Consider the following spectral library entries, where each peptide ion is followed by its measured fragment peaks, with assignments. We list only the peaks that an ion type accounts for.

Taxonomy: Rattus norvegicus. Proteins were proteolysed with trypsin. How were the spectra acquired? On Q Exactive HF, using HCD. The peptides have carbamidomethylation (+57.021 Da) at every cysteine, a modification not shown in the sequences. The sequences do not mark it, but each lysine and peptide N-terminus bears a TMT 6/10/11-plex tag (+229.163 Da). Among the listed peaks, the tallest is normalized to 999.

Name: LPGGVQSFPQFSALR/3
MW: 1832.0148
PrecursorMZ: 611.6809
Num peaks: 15
101.071 272 Q immonium
120.081 733 F immonium
175.119 221 y1
230.171 366 tag ion
343.254 354 b1
409.732 139 y7++
554.350 628 b4
593.339 199 y5
625.427 106 a5
653.419 467 b5
721.401 150 y6
818.454 999 y7
850.508 199 b7-H2O
868.507 168 b7
1052.561 145 y9
ID confidence: secure, 99%